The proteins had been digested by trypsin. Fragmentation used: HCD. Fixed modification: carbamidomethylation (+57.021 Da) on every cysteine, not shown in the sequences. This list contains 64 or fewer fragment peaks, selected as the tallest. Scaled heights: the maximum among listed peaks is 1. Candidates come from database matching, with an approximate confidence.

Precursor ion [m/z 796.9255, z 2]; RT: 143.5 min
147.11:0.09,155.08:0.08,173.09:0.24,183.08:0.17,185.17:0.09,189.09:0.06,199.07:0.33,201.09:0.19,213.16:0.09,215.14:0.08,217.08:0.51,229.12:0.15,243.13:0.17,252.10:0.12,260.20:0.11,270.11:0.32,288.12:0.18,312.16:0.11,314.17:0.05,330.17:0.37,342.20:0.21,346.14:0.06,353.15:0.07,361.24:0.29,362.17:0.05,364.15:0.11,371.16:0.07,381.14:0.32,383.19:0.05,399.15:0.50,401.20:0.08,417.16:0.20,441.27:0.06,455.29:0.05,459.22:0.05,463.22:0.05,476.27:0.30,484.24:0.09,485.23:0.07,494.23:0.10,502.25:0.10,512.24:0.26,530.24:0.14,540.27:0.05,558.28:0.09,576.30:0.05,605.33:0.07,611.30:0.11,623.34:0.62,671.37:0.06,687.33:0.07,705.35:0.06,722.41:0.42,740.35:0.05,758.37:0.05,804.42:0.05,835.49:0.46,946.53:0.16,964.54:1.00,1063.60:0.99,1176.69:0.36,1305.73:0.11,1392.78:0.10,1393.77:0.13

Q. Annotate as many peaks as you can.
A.
147.11	y1
260.20	y2
361.24	y3
476.27	y4
623.34	y5
722.41	y6
835.49	y7
964.54	y8
1063.60	y9
1176.69	y10
1305.73	y11
201.09	b2
288.12	b3
417.16	b4
530.24	b5
605.33	y5-H2O
946.53	y8-H2O
183.08	b2-H2O
270.11	b3-H2O
399.15	b4-H2O
512.24	b5-H2O
611.30	b6-H2O
740.35	b7-H2O
173.09	a2
502.25	a5
185.17	int(LV-CO)
189.09	int(SE-CO)
199.07	int(SE-H2O)
213.16	int(LV)
215.14	int(TL)
217.08	int(SE)
229.12	int(VE)
243.13	int(EL)
312.16	int(SEL-H2O)
330.17	int(SEL)
342.20	int(ELV)
346.14	int(FDT-H2O)
362.17	int(VFD)
364.15	int(FDT)
401.20	int(ASEL)
441.27	int(VELV)
455.29	int(LVEL)
463.22	int(VFDT)

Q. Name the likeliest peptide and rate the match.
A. EASELVELVFDTLK [high]

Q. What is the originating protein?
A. Integration host factor subunit alpha (ihfA, Q6MMJ0, Bdellovibrio bacteriovorus), residues 20 to 33.

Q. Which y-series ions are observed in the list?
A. y1, y2, y3, y4, y5, y6, y7, y8, y9, y10 and y11.

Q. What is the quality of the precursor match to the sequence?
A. The error is +1.2 ppm relative to the theoretical m/z of 796.9245.